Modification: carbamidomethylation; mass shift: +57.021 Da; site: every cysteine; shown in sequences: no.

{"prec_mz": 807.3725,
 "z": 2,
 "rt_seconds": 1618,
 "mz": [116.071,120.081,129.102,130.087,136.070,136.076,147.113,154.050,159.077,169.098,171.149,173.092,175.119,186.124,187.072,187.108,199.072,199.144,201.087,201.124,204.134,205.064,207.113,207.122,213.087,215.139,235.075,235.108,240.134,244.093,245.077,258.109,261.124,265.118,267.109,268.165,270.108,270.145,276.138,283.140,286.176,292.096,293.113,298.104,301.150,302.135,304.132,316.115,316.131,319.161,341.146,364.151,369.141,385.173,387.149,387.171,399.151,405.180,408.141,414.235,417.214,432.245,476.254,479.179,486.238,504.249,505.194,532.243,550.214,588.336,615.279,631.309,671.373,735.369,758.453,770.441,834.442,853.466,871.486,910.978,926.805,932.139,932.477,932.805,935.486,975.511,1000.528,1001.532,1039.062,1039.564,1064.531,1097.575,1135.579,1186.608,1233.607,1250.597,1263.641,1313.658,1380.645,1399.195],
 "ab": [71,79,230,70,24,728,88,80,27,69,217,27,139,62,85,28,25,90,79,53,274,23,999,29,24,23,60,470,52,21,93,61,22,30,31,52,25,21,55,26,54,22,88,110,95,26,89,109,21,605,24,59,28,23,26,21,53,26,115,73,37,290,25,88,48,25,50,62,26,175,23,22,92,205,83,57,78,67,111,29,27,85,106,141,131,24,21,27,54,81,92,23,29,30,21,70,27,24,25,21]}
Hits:
* AYEDAETVM[Oxidation]GVIN[Deamidated]GK, probability 0.99
Modifications: oxidation on M9 and deamidation on N13
Calculated monoisotopic mass: 1612.7291 Da
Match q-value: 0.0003
Protein: 30S ribosomal protein S1 (rpsA, B6EIY0)
Protein positions: 101-115
Protein's organism: Aliivibrio salmonicida
Ions assigned: {"y1": 147.113, "y2": 204.134, "y3": 319.161, "y4": 432.245, "y6": 588.336, "y7": 735.369, "y8": 834.442, "y9": 935.486, "y10": 1064.531, "y12": 1250.597, "b2": 235.108, "b3": 364.151, "b4": 479.179, "b5": 550.214, "y1-H2O": 129.102, "y1-NH3": 130.087, "y2-H2O": 186.124, "y2-NH3": 187.108, "y3-H2O": 301.150, "y3-NH3": 302.135, "y4-H2O": 414.235, "y7-CH4SO": 671.373, "y8-CH4SO": 770.441, "y9-CH4SO": 871.486, "y10-CH4SO": 1000.528, "a2": 207.113, "internal DA-CO": 159.077, "internal AE-CO": 173.092, "internal DA": 187.072, "internal AE": 201.087, "internal TV": 201.124, "internal M[Oxidation]G": 205.064, "internal ED": 245.077, "internal YE-CO": 265.118, "internal YE": 293.113, "internal EDA-H2O": 298.104, "internal VM[Oxidation]G": 304.132, "internal EDA": 316.115, "internal TVM[Oxidation]G": 405.180, "internal YED": 408.141, "internal M[Oxidation]GVI": 417.214, "imm Y": 136.076}

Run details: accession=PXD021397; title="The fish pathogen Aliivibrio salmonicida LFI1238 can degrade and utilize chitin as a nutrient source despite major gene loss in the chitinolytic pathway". Source species: Aliivibrio salmonicida LFI1238. The enzyme used for digestion was trypsin. Spectra from Q Exactive, fragmentation method HCD.